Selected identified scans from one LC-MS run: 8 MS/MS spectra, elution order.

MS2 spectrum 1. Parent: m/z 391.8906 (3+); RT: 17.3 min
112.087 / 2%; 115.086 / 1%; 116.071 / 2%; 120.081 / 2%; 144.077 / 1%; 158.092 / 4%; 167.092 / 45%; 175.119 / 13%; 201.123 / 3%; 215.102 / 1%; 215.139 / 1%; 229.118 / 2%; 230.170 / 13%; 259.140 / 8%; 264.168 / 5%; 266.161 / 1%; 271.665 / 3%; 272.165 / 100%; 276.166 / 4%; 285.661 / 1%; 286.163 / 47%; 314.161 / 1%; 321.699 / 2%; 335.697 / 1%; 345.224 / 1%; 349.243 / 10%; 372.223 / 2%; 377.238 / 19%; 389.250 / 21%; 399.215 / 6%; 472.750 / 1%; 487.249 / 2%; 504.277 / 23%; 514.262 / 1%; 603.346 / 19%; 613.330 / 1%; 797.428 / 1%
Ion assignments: 175.119 y(1)+; 276.166 y(2)+; 389.250 y(3)+; 504.277 y(4)+; 603.346 y(5)+; 797.428 y(6)+; 399.215 y(6)++; 377.238 b(1)+; 286.163 b(2)++; 335.697 b(3)++; 158.092 y(1)-NH3+; 259.140 y(2)-NH3+; 372.223 y(3)-NH3+; 487.249 y(4)-NH3+; 349.243 a(1)+; 201.123 internal-DL-CO; 215.102 internal-VD; 215.139 internal-LT; 229.118 internal-DL; 112.087 imm(R-NH3); 120.081 imm(F); 230.170 whole tag
Best match: (+229.16)-FH(+57.02)VDLTR [very likely, 90%]
Modified residues: a TMT 6/10/11-plex tag on the N-terminus and carbamidomethylation on H2
Precursor mass error: -0.4 ppm
Protein match: Glucoamylase (CTHT_0002240, G0RZA2)

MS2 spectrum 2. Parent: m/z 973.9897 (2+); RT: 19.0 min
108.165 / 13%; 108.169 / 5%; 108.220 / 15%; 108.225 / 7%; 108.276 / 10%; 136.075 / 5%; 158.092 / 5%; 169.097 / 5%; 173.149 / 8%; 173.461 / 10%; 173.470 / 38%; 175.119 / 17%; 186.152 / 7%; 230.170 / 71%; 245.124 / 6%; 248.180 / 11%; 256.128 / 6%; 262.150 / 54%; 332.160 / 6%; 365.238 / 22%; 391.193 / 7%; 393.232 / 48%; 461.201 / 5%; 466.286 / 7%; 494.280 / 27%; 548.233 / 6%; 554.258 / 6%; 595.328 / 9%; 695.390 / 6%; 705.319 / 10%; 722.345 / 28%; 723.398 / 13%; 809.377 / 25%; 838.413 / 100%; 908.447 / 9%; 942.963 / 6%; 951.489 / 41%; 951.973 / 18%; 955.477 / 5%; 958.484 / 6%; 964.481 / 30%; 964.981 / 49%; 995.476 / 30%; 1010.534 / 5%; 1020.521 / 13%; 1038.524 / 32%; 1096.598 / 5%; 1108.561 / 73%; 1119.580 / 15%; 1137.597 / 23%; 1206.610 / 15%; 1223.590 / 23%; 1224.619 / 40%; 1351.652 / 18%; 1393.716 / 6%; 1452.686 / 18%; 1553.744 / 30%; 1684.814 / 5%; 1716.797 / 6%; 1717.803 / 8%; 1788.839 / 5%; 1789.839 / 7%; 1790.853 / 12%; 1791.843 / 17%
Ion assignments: 175.119 y(1)+; 262.150 y(2)+; 391.193 y(3)+; 554.258 y(4)+; 722.345 y(6)+; 809.377 y(7)+; 908.447 y(8)+; 995.476 y(9)+; 1108.561 y(10)+; 1223.590 y(11)+; 1351.652 y(12)+; 1452.686 y(13)+; 1553.744 y(14)+; 393.232 b(1)+; 494.280 b(2)+; 595.328 b(3)+; 838.413 b(5)+; 951.489 b(6)+; 1038.524 b(7)+; 1137.597 b(8)+; 1224.619 b(9)+; 1684.814 b(13)+; 158.092 y(1)-NH3+; 245.124 y(2)-NH3+; 705.319 y(6)-NH3+; 1020.521 b(7)-H2O+; 1119.580 b(8)-H2O+; 1206.610 b(9)-H2O+; 365.238 a(1)+; 466.286 a(2)+; 1010.534 a(7)+; 964.481 prec-H2O++; 964.981 prec-NH3++; 169.097 internal-PA; 256.128 internal-SPA; 332.160 internal-PAY; 461.201 internal-PAYE; 548.233 internal-PAYES; 136.075 imm(Y); 230.170 whole tag
Best match: (+229.16)-YTTQDLSVSPAYESR with an M+1 precursor [near certain, 99%]
Modified residues: a TMT 6/10/11-plex tag on the N-terminus
Protein match: 1,4-alpha-glucan-branching enzyme (CTHT_0006230, G0RYC8)

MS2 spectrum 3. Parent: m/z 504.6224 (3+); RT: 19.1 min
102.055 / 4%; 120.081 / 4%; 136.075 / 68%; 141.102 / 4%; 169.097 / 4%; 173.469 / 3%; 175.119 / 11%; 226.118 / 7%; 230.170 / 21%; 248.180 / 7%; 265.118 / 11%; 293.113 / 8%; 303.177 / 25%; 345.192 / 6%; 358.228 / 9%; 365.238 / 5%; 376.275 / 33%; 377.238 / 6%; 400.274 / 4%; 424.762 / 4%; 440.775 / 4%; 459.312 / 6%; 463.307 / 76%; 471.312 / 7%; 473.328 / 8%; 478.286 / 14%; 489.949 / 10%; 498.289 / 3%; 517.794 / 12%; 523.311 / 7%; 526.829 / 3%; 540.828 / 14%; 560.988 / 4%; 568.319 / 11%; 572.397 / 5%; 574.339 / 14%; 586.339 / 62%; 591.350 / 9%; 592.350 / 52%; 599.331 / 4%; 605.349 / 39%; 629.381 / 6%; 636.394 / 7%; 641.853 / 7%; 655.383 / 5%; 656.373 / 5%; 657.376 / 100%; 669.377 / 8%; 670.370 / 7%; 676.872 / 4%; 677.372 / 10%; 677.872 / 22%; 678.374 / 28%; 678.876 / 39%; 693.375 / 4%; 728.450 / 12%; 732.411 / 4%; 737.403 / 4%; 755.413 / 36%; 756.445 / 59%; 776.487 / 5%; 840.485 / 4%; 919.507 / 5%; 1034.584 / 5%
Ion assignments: 376.275 y(1)+; 463.307 y(2)+; 592.350 y(3)+; 755.413 y(4)+; 358.228 b(1)+; 471.312 b(2)+; 586.339 b(3)+; 657.376 b(4)+; 756.445 b(5)+; 919.507 b(6)+; 574.339 y(3)-H2O+; 737.403 y(4)-H2O+; 629.381 a(4)+; 728.450 a(5)+; 498.289 prec-H2O+++; 265.118 internal-YE-CO; 293.113 internal-YE; 102.055 imm(E); 136.075 imm(Y); 230.170 whole tag
Best match: (+229.16)-QLDAVYESK(+229.16) with an M+1 precursor [near certain, 99%]
Modified residues: a TMT 6/10/11-plex tag on the N-terminus and a TMT 6/10/11-plex tag on K9
Protein match: 60S ribosomal protein L4-like protein (CTHT_0061540, G0SFC3)

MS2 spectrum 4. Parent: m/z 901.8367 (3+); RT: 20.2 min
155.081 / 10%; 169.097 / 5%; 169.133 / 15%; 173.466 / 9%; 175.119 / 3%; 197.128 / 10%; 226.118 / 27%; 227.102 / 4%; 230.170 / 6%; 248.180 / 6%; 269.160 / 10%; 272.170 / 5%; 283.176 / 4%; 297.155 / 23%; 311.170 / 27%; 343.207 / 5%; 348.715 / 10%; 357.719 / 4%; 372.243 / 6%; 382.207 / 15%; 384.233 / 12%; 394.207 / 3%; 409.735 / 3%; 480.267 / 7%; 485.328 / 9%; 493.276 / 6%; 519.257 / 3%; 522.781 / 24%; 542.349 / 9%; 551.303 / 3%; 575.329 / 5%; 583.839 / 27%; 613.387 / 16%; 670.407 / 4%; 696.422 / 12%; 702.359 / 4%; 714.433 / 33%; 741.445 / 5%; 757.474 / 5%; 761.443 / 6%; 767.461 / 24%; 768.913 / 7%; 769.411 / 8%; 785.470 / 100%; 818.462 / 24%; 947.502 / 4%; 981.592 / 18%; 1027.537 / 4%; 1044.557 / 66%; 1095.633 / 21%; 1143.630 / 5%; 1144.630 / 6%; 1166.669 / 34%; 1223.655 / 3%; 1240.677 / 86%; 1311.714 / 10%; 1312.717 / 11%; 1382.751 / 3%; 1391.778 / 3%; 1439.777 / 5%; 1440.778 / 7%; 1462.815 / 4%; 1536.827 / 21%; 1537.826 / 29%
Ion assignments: 175.119 y(1)+; 272.170 y(2)+; 343.207 y(3)+; 480.267 y(4)+; 551.303 y(5)+; 761.443 y(7)+; 818.462 y(8)+; 409.735 y(8)++; 947.502 y(9)+; 1044.557 y(10)+; 522.781 y(10)++; 1143.630 y(11)+; 1240.677 y(12)+; 1311.714 y(13)+; 1382.751 y(14)+; 1439.777 y(15)+; 1536.827 y(16)+; 768.913 y(16)++; 372.243 b(2)+; 485.328 b(3)+; 542.349 b(4)+; 613.387 b(5)+; 714.433 b(6)+; 785.470 b(7)+; 981.592 b(9)+; 1095.633 b(10)+; 1166.669 b(11)+; 1391.778 b(14)+; 1462.815 b(15)+; 1027.537 y(10)-NH3+; 1223.655 y(12)-NH3+; 696.422 b(6)-H2O+; 767.461 b(7)-H2O+; 757.474 a(7)+; 155.081 internal-PG; 169.097 internal-AP; 169.133 internal-PV-CO; 197.128 internal-PV; 226.118 internal-APG; 227.102 internal-PE; 297.155 internal-APGA; 311.170 internal-PVN; 382.207 internal-APVN; 394.207 internal-PGAAP; 493.276 internal-PGAAPV; 230.170 whole tag; 769.411 y(16)++ isotope; 1144.630 y(11)+ isotope; 1312.717 y(13)+ isotope; 1440.778 y(15)+ isotope; 1537.826 y(16)+ isotope
Best match: (+229.16)-AALGATAPVNAPGAAPVPEGPLAHAPR with an M+1 precursor [near certain, 99%]
Modified residues: a TMT 6/10/11-plex tag on the N-terminus
Protein match: Mitochondrial ATPase complex subunit ATP10 (CTHT_0009620, G0S0D4)

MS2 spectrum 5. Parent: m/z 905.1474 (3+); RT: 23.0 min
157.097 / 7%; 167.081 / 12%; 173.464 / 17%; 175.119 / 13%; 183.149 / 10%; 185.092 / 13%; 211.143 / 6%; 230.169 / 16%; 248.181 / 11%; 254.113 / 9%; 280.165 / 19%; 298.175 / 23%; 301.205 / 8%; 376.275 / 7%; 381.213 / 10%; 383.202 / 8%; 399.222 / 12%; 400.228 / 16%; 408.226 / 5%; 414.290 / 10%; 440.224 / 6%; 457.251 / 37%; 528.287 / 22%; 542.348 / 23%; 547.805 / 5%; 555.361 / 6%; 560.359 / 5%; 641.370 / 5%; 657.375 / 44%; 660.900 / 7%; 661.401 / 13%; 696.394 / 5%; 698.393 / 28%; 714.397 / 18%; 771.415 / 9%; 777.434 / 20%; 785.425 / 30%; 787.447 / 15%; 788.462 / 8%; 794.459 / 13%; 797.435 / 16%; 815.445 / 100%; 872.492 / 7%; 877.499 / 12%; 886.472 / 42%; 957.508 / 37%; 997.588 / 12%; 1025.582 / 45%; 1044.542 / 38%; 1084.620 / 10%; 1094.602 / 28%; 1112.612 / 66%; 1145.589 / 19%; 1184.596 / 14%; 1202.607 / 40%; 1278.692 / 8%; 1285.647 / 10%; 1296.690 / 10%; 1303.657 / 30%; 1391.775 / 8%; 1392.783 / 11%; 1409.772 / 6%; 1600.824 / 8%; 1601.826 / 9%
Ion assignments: 175.119 y(1)+; 400.228 y(4)+; 457.251 y(5)+; 528.287 y(6)+; 641.370 y(7)+; 698.393 y(8)+; 785.425 y(9)+; 886.472 y(10)+; 957.508 y(11)+; 1044.542 y(12)+; 1145.589 y(13)+; 1202.607 y(14)+; 1303.657 y(15)+; 1600.824 y(18)+; 301.205 b(1)+; 414.290 b(2)+; 542.348 b(3)+; 657.375 b(4)+; 714.397 b(5)+; 815.445 b(6)+; 1025.582 b(8)+; 1112.612 b(9)+; 1296.690 b(11)+; 1409.772 b(12)+; 383.202 y(4)-NH3+; 440.224 y(5)-NH3+; 1184.596 y(14)-H2O+; 1285.647 y(15)-H2O+; 797.435 b(6)-H2O+; 1094.602 b(9)-H2O+; 1278.692 b(11)-H2O+; 1391.775 b(12)-H2O+; 787.447 a(6)+; 997.588 a(8)+; 1084.620 a(9)+; 157.097 internal-SP-CO; 167.081 internal-SP-H2O; 183.149 internal-PL-CO; 185.092 internal-SP; 211.143 internal-PL; 280.165 internal-PLS-H2O; 298.175 internal-PLS; 399.222 internal-TPLS; 230.169 whole tag; 1392.783 b(12)-H2O+ isotope; 1601.826 y(18)+ isotope
Best match: (+229.16)-AIQN(+0.98)GTPLSPSLTGTSATSGLAGPGAR with an M+1 precursor [very likely, 90%]
Modified residues: a TMT 6/10/11-plex tag on the N-terminus and deamidation on N4
Protein match: Putative bhlh/zip transcription factor (CTHT_0009920, G0S0G3)

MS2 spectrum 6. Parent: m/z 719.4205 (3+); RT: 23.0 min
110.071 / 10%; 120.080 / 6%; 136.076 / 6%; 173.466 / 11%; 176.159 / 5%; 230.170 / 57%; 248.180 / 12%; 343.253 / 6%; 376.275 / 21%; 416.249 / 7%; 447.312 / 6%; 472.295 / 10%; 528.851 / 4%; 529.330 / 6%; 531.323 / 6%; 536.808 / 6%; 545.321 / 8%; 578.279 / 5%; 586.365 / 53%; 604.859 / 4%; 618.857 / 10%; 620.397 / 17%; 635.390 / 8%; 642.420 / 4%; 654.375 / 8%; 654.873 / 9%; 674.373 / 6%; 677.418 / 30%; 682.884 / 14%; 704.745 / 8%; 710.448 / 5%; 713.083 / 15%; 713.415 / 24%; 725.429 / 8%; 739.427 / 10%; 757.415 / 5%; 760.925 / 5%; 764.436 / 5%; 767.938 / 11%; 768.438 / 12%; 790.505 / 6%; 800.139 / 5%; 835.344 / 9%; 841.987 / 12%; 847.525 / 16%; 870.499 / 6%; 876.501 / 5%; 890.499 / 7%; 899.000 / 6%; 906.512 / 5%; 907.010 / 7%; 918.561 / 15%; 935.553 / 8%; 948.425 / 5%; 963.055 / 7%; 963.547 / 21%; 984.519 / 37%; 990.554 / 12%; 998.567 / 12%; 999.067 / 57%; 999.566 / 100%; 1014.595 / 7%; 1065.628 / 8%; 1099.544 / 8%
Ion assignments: 376.275 y(1)+; 620.397 y(3)+; 677.418 y(4)+; 790.505 y(5)+; 847.525 y(6)+; 918.561 y(7)+; 1065.628 y(8)+; 841.987 y(13)++; 906.512 y(14)++; 343.253 b(1)+; 472.295 b(2)+; 545.321 b(7)++; 618.857 b(8)++; 654.375 b(9)++; 682.884 b(10)++; 739.427 b(11)++; 767.938 b(12)++; 935.553 b(6)-NH3+; 536.808 b(7)-NH3++; 674.373 b(10)-NH3++; 713.083 prec-NH3+++; 110.071 imm(H); 120.080 imm(F); 230.170 whole tag; 654.873 b(9)++ isotope; 713.415 prec-NH3+++ isotope; 768.438 b(12)++ isotope; 907.010 y(14)++ isotope
Best match: (+229.16)-LEVRPQHFAGLGPFK(+229.16) with an M+2 precursor [very likely, 90%]
Modified residues: a TMT 6/10/11-plex tag on the N-terminus and a TMT 6/10/11-plex tag on K15
Protein match: C2H2-type domain-containing protein (CTHT_0063690, G0SEG7)

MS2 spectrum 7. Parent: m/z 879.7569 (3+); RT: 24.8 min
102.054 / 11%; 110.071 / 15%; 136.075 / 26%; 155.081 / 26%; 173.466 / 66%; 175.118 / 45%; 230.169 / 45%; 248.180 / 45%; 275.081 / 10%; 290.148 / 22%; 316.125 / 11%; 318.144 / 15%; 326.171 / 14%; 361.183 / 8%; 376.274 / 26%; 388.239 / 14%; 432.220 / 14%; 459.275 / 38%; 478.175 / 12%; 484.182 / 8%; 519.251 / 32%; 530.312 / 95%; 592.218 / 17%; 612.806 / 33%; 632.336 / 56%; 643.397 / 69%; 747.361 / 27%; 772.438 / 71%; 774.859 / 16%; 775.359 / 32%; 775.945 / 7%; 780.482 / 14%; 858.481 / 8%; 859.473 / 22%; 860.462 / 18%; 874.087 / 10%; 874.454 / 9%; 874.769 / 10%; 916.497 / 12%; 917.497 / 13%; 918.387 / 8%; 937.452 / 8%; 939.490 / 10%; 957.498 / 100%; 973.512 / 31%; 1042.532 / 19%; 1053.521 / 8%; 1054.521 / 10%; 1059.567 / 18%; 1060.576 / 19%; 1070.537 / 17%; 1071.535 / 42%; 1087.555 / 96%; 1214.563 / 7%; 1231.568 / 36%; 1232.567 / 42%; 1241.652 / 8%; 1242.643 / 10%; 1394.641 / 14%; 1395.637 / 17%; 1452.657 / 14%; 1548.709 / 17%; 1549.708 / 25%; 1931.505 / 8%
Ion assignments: 175.118 y(1)+; 290.148 y(2)+; 361.183 y(3)+; 432.220 y(4)+; 519.251 y(5)+; 632.336 y(6)+; 747.361 y(7)+; 957.498 y(9)+; 1071.535 y(10)+; 1231.568 y(11)+; 1394.641 y(12)+; 1548.709 y(14)+; 774.859 y(14)++; 388.239 b(2)+; 459.275 b(3)+; 530.312 b(4)+; 643.397 b(5)+; 772.438 b(6)+; 859.473 b(7)+; 916.497 b(8)+; 973.512 b(9)+; 1087.555 b(10)+; 939.490 y(9)-H2O+; 1053.521 y(10)-H2O+; 1054.521 y(10)-NH3+; 1070.537 b(10)-NH3+; 1059.567 a(10)+; 155.081 internal-PG; 275.081 internal-C(+57.02)N; 316.125 internal-SGGN; 318.144 internal-PGY; 326.171 internal-PLD; 478.175 internal-PGYC(+57.02); 592.218 internal-PGYC(+57.02)N; 102.054 imm(E); 136.075 imm(Y); 230.169 whole tag; 775.359 y(14)++ isotope; 917.497 b(8)+ isotope; 1060.576 a(10)+ isotope; 1232.567 y(11)+ isotope; 1395.637 y(12)+ isotope; 1549.708 y(14)+ isotope
Best match: (+229.16)-SAAALESGGNPGYC(+57.02)NPLDLSAADR with an M+2 precursor [near certain, 99%]
Modified residues: a TMT 6/10/11-plex tag on the N-terminus and carbamidomethylation on C14
Protein match: Uncharacterized protein (CTHT_0041310, G0SA80)

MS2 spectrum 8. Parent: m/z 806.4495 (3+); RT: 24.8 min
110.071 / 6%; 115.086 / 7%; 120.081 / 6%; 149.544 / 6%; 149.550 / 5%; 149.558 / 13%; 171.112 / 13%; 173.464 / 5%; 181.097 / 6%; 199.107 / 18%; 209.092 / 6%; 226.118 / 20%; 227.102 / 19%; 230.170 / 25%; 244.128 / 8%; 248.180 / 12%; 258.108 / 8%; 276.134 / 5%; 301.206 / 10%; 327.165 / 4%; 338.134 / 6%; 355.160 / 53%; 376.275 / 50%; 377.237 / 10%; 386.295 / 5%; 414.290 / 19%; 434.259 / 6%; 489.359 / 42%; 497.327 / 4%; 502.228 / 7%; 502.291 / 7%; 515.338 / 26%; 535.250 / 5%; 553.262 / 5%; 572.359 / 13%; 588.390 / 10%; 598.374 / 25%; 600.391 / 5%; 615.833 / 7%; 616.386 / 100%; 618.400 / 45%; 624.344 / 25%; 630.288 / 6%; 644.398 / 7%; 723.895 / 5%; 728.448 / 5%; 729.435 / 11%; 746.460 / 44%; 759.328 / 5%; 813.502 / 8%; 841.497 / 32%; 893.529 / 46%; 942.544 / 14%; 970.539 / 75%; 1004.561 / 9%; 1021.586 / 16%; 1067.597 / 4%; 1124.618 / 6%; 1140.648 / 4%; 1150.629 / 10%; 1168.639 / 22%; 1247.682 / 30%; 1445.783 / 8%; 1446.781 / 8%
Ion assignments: 376.275 y(1)+; 489.359 y(2)+; 618.400 y(3)+; 746.460 y(4)+; 893.529 y(5)+; 1021.586 y(6)+; 1150.629 y(7)+; 1247.682 y(8)+; 624.344 y(8)++; 1445.783 y(10)+; 301.206 b(1)+; 414.290 b(2)+; 515.338 b(3)+; 616.386 b(4)+; 841.497 b(6)+; 970.539 b(7)+; 1067.597 b(8)+; 1168.639 b(9)+; 600.391 y(3)-H2O+; 728.448 y(4)-H2O+; 729.435 y(4)-NH3+; 1004.561 y(6)-NH3+; 502.291 y(6)-H2O++; 615.833 y(8)-NH3++; 497.327 b(3)-H2O+; 598.374 b(4)-H2O+; 386.295 a(2)+; 588.390 a(4)+; 813.502 a(6)+; 942.544 a(7)+; 1140.648 a(9)+; 171.112 internal-TP-CO; 181.097 internal-TP-H2O; 199.107 internal-TP; 209.092 internal-EP-H2O; 226.118 internal-PQ; 227.102 internal-EP; 258.108 internal-QE; 276.134 internal-QF; 327.165 internal-TPQ; 355.160 internal-PQE; 502.228 internal-PEQF; 553.262 internal-PQEPT; 630.288 internal-PEQFQ; 759.328 internal-PEQFQE; 120.081 imm(F); 230.170 whole tag; 1446.781 y(10)+ isotope
Best match: (+229.16)-AITTPQEPTPEQFQELK(+229.16) with an M+2 precursor [very likely, 90%]
Modified residues: a TMT 6/10/11-plex tag on the N-terminus and a TMT 6/10/11-plex tag on K17
Protein match: UDP-N-acetylglucosamine diphosphorylase (CTHT_0058610, G0SCW5)

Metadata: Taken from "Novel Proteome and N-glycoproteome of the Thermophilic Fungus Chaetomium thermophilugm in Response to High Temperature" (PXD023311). Origin (species): Thermochaetoides thermophila. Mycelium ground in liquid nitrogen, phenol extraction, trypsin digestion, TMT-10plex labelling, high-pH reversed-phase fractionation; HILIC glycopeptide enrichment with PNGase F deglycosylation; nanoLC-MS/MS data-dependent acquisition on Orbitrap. The sample: strain: CGMCC 3.17990; material: mycelium; medium: CCM medium; time: 3 days growth; temperature: 30, 50 and 55 °C mixed in one TMT set; fraction: 13. The protein sample was treated with trypsin for digestion. Instrument: Q Exactive Plus; fragmentation: HCD.